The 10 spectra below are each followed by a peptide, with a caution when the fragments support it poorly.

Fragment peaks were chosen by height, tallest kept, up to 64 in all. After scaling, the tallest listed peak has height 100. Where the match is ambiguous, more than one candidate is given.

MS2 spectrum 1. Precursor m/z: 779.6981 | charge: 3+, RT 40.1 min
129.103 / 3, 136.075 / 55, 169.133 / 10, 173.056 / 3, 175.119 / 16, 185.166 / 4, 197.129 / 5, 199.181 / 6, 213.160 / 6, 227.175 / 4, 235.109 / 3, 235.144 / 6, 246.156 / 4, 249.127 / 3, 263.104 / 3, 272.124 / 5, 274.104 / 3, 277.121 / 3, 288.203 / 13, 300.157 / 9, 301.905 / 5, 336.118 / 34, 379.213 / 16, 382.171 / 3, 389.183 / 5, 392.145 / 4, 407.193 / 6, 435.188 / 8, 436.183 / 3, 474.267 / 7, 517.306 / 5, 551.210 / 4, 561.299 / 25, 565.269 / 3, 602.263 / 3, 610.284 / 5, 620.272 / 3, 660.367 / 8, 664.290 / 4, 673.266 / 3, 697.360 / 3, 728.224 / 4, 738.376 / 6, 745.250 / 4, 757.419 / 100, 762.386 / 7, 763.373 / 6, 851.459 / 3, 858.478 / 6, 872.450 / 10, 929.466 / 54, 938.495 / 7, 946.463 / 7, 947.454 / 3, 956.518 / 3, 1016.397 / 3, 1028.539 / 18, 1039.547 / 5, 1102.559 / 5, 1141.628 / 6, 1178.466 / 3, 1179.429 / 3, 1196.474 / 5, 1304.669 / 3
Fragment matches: 175.119 y1+ +R, 288.203 y2+ +I, 474.267 y4+ +GE, 561.299 y5+ +S, 660.367 y6+ +V, 757.419 y7+ +P, 379.213 y7++, 872.450 y8+ +D, 929.466 y9+ +G, 1028.539 y10+ +V, 1141.628 y11+ +L, 173.056 b2+ +GD, 336.118 b3+ +Y, 435.188 b4+ +V, 620.272 b6+ +GQ, 1196.474 b11+, 602.263 b6-H2O+, 1016.397 b10-NH3+, 1178.466 b11-H2O+, 1179.429 b11-NH3+, 407.193 a4+, 169.133 int(PV-CO), 185.166 int(LV-CO), 197.129 int(PV), 213.160 int(LV), 249.127 int(M[Dioxidation]L-CO), 272.124 int(VGD), 274.104 int(SGE), 277.121 int(M[Dioxidation]L), 300.157 int(GEI), 136.075 imm Y
Sequence: GDYVGQGNNQM[Dioxidation]LVGDPVSGEIR
Est. probability: 0.90
Alternative assignments: none

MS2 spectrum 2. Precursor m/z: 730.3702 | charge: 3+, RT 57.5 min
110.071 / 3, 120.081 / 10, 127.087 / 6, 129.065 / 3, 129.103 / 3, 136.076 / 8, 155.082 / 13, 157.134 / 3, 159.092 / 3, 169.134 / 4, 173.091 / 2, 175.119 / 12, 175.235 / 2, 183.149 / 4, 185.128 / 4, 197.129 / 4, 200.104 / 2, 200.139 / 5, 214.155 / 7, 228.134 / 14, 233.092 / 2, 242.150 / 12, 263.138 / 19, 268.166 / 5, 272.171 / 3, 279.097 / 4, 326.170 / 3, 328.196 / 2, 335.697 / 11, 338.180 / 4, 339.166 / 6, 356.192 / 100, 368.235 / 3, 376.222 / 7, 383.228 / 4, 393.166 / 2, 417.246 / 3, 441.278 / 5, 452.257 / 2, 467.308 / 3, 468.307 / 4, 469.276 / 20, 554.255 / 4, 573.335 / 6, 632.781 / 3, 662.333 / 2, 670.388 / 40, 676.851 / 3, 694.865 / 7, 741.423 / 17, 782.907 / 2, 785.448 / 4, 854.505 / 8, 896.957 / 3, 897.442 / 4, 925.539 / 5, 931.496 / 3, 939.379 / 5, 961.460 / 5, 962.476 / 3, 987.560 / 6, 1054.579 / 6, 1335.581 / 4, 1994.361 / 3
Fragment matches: 175.119 y1+ +R, 417.246 y3+ +IE, 573.335 y5+ +GV, 670.388 y6+ +P, 335.697 y6++, 741.423 y7+ +A, 854.505 y8+ +I, 925.539 y9+ +A, 1054.579 y10+ +E, 961.460 y18++, 155.082 b2+ +GP, 268.166 b3+ +I, 939.379 b9+, 1335.581 b13+, 127.087 a2+, 326.170 int(PVE), 120.081 imm F
Sequence: GPIENDGFSPVEAIAPGVIER plus a sodium ion in place of a proton (+21.982 Da), site not determined
Est. probability: 0.90
Alternative assignments: none

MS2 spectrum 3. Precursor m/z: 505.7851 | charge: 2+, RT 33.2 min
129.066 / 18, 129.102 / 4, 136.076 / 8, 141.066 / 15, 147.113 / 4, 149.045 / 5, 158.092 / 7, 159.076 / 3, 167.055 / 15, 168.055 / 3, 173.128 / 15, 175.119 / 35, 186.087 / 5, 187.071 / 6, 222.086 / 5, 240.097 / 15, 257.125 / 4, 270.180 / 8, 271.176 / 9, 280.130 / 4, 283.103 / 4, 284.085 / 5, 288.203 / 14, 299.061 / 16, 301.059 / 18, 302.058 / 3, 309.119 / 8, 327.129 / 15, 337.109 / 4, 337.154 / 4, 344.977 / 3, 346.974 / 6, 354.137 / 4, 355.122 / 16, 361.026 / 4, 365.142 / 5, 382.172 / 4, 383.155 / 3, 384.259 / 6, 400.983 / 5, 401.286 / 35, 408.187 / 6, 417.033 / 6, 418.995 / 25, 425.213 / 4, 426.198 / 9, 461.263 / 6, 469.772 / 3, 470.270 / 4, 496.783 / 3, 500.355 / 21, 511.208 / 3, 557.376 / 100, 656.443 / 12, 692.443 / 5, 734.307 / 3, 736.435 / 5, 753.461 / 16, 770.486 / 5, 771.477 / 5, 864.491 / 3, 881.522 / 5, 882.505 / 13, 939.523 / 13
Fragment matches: 175.119 y1+ +R, 288.203 y2+ +L, 401.286 y3+ +L, 500.355 y4+ +V, 557.376 y5+ +G, 656.443 y6+ +V, 753.461 y7+ +N[Ammonia-loss], 882.505 y8+ +E, 939.523 y9+ +G, 470.270 y9++, 129.066 b2+ +AG, 355.122 b4+ +EN[Ammonia-loss], 158.092 y1-NH3+, 271.176 y2-NH3+, 384.259 y3-NH3+, 736.435 y7-NH3+, 864.491 y8-H2O+, 461.263 y9-H2O++, 240.097 b3-H2O+, 327.129 a4+, 496.783 p-H2O++, 159.076 int(GE-CO), 187.071 int(GE), 270.180 int(GVL), 284.085 int(GEN[Ammonia-loss]), 383.155 int(GEN[Ammonia-loss]V)
Sequence: AGEN[Ammonia-loss]VGVLLR
Est. probability: 0.75
Alternative assignments: none

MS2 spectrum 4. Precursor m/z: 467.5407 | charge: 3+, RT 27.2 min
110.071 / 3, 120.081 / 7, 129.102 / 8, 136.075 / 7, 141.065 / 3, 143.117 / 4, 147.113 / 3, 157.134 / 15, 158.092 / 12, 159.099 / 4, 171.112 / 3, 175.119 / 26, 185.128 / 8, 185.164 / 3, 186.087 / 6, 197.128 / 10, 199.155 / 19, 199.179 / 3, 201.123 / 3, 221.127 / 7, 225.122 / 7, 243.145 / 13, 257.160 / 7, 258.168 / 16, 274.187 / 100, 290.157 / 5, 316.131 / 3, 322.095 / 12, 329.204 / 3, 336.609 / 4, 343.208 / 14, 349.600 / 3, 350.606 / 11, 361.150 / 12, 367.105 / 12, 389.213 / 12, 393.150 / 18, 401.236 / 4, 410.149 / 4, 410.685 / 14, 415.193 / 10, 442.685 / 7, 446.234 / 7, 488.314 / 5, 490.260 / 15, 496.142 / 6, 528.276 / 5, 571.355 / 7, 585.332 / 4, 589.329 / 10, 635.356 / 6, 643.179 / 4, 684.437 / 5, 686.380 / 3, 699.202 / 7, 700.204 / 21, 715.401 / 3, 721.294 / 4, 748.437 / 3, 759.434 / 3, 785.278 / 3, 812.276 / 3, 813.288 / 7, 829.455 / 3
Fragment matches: 175.119 y1+ +R, 274.187 y2+ +V, 389.213 y3+ +D, 490.260 y4+ +T, 589.329 y5+ +V, 759.434 y7+ +GI, 185.128 b2+ +LA, 699.202 b6+, 812.276 b7+ +I, 158.092 y1-NH3+, 257.160 y2-NH3+, 157.134 a2+
Sequence: LAQEM[Oxidation]GIVTDVR + an iron(III) ion in place of three protons (+52.911 Da) (site open)
Est. probability: 0.90
Alternative assignments: none

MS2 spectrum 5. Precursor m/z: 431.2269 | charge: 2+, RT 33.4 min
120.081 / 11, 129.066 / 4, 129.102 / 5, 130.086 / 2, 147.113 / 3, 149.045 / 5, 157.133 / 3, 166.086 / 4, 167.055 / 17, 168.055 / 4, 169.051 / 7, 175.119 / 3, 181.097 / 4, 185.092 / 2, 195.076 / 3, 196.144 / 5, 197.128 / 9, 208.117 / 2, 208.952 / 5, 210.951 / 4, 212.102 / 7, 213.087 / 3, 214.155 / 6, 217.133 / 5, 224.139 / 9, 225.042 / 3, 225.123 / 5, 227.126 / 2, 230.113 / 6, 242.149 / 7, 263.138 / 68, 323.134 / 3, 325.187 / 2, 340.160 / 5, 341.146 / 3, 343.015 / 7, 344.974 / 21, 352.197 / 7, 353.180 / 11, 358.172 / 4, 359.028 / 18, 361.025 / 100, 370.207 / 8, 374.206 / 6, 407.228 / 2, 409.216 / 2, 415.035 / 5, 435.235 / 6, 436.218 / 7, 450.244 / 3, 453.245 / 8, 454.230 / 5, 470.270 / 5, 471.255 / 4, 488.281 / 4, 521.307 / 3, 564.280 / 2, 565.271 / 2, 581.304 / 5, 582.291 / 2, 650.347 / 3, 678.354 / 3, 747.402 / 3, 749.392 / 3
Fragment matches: 166.086 y1+ +F, 263.138 y2+ +P, 242.149 b2+ +QL, 370.207 b3+ +Q, 471.255 b4+ +T, 224.139 b2-H2O+, 225.123 b2-NH3+, 352.197 b3-H2O+, 353.180 b3-NH3+, 453.245 b4-H2O+, 454.230 b4-NH3+, 581.304 b5-H2O+, 582.291 b5-NH3+, 678.354 b6-H2O+, 214.155 a2+, 340.160 int(QTQ-H2O), 358.172 int(QTQ), 120.081 imm F
Sequence: QLQTQPF
Est. probability: 0.98
Alternative assignments: none

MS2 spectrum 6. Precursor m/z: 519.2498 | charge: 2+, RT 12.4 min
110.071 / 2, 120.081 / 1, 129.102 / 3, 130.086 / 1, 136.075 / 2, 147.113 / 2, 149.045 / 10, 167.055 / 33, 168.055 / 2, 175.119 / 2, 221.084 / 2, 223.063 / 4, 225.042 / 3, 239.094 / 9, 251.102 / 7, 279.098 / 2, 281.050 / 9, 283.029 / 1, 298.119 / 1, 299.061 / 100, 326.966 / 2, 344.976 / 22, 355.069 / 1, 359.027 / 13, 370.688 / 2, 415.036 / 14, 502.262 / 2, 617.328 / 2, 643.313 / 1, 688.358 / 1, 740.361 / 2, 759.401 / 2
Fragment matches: 147.113 y1+ +K, 617.328 y6+, 688.358 y7+ +A, 759.401 y8+ +A, 279.098 b2+ +DY, 129.102 y1-H2O+, 130.086 y1-NH3+, 251.102 a2+, 136.075 imm Y
Sequence: DYAAAQEAAK
Est. probability: 0.85
Alternative assignments: none

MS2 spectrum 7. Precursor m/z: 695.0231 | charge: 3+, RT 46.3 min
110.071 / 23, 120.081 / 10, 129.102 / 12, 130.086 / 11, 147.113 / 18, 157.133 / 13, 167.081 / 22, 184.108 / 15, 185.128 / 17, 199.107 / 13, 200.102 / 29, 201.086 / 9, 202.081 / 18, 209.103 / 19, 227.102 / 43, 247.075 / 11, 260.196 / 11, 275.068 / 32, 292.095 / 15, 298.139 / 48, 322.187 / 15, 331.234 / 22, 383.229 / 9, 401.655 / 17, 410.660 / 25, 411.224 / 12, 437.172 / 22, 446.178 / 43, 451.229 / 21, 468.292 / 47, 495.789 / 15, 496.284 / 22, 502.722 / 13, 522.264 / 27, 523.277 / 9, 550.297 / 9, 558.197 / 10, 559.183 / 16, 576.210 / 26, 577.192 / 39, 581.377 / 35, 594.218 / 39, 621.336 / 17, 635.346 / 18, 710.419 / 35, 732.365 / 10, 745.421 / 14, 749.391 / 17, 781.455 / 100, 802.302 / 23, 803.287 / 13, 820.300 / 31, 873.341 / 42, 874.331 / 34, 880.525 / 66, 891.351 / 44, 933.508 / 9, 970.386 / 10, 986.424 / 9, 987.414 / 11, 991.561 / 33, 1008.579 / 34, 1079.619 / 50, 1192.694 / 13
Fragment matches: 147.113 y1+ +K, 260.196 y2+ +L, 331.234 y3+ +A, 468.292 y4+ +H, 581.377 y5+ +L, 710.419 y6+ +E, 781.455 y7+ +A, 880.525 y8+ +V, 1008.579 y9+ +Q, 1079.619 y10+ +A, 1192.694 y11+ +L, 745.421 y14++ +PEA, 292.095 b2+ +QM[Dioxidation], 594.218 b5+ +SNT, 891.351 b8+ +PEA, 129.102 y1-H2O+, 130.086 y1-NH3+, 991.561 y9-NH3+, 495.789 y9-H2O++, 496.284 y9-NH3++, 275.068 b2-NH3+, 576.210 b5-H2O+, 577.192 b5-NH3+, 802.302 b7-H2O+, 803.287 b7-NH3+, 873.341 b8-H2O+, 874.331 b8-NH3+, 986.424 b9-H2O+, 987.414 b9-NH3+, 157.133 int(AL-CO), 185.128 int(AL), 199.107 int(TP), 200.102 int(AQ), 201.086 int(EA), 202.081 int(SN), 209.103 int(HA), 227.102 int(PE), 298.139 int(PEA), 322.187 int(LHA), 411.224 int(PEAL), 451.229 int(AELH), 110.071 imm H
Sequence: QM[Dioxidation]SNTPEALAQVAELHALK
Est. probability: 0.90
Alternative assignments: none

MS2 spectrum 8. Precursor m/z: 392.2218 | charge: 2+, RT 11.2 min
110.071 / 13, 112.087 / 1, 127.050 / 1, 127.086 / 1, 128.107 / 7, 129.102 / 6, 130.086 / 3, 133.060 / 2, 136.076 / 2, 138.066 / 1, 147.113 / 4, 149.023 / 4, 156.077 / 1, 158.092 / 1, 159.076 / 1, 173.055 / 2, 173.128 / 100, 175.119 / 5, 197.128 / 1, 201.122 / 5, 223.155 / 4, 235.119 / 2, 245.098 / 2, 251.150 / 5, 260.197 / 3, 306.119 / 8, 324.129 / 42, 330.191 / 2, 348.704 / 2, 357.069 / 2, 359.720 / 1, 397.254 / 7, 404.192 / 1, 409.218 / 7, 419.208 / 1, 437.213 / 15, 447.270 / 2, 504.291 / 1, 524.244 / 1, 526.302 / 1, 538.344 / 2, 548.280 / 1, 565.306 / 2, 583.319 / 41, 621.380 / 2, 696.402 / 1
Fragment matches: 147.113 y1+ +K, 260.197 y2+ +I, 397.254 y3+ +H, 526.302 y4+ +E, 583.319 y5+ +G, 696.402 y6+ +I, 348.704 y6++, 201.122 b2+ +SI, 524.244 b5+ +GEH, 129.102 y1-H2O+, 130.086 y1-NH3+, 565.306 y5-H2O+, 173.128 a2+, 223.155 int(HI-CO), 251.150 int(HI), 306.119 int(GEH-H2O), 324.129 int(GEH), 437.213 int(IGEH), 110.071 imm H
Sequence: SIGEHIK
Est. probability: 0.99
Alternative assignments: none

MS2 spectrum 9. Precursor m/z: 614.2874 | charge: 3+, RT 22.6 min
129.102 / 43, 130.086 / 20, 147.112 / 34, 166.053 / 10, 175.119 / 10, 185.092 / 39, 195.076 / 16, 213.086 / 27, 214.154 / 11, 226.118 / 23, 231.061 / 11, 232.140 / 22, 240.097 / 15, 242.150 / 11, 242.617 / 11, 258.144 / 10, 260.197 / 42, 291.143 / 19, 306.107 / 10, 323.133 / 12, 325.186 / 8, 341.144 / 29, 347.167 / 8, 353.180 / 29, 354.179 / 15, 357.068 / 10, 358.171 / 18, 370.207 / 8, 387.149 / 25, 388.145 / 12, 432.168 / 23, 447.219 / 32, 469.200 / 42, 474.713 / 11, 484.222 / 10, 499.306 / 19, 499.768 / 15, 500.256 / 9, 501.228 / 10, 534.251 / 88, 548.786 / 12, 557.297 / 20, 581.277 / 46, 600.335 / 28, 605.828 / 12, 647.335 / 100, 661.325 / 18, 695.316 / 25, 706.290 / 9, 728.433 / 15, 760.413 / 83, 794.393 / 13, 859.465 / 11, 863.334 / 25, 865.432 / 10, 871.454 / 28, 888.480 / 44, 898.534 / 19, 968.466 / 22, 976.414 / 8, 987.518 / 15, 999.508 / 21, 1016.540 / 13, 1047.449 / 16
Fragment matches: 175.119 y1+ +R, 232.140 y2+ +G, 347.167 y3+ +D, 484.222 y4+ +H, 242.617 y4++, 581.277 y5+ +P, 291.143 y5++, 695.316 y6+ +N, 794.393 y7+ +V, 865.432 y8+ +A, 323.133 b5++, 863.334 b6+ +W[Dioxidation], 432.168 b6++, 976.414 b7+ +I, 1047.449 b8+ +A
Sequence: M[Oxidation]DRPEW[Dioxidation]IAVNPHDGR
Est. probability: 0.80
Alternative assignments: none

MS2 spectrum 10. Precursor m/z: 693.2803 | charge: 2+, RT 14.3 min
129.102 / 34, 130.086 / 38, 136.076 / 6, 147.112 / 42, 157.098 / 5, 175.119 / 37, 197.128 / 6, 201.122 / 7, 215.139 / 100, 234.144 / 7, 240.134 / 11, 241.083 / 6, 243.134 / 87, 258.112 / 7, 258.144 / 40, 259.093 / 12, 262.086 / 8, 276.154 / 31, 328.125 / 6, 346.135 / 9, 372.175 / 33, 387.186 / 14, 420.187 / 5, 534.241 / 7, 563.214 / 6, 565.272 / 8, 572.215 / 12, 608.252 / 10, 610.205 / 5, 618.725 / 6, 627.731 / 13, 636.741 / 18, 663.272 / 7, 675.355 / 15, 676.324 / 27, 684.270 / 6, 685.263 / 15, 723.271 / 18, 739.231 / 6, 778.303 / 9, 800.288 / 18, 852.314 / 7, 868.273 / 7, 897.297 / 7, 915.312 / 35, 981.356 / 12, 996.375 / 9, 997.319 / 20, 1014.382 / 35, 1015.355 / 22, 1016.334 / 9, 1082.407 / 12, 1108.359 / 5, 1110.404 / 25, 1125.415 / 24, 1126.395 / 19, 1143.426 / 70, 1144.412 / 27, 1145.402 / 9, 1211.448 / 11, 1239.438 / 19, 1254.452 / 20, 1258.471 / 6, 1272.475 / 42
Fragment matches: 147.112 y1+ +K, 276.154 y2+ +E, 534.241 y4+ +EE, 663.272 y5+ +E, 778.303 y6+ +D, 915.312 y7+ +D[Cation:Na], 1014.382 y8+ +V, 1143.426 y9+ +E, 572.215 y9++, 1272.475 y10+ +E, 636.741 y10++, 243.134 b2+ +IE, 372.175 b3+ +E, 608.252 b5+ +VD[Cation:Na], 723.271 b6+ +D, 852.314 b7+ +E, 981.356 b8+ +E, 1110.404 b9+ +E, 1239.438 b10+ +E, 129.102 y1-H2O+, 130.086 y1-NH3+, 258.144 y2-H2O+, 387.186 y3-H2O+, 897.297 y7-H2O+, 996.375 y8-H2O+, 1125.415 y9-H2O+, 1126.395 y9-NH3+, 563.214 y9-H2O++, 1254.452 y10-H2O+, 627.731 y10-H2O++, 215.139 a2+, 1082.407 a9+, 1211.448 a10+, 684.270 p-H2O++, 241.083 int(EE-H2O), 259.093 int(EE)
Sequence: IEEVDDEEEEK plus a sodium ion in place of a proton (+21.982 Da), site not determined
Est. probability: 0.90
Alternative assignments: none

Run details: Protein digestion was performed with trypsin. Spectra were acquired by HCD fragmentation; the instrument was Q Exactive.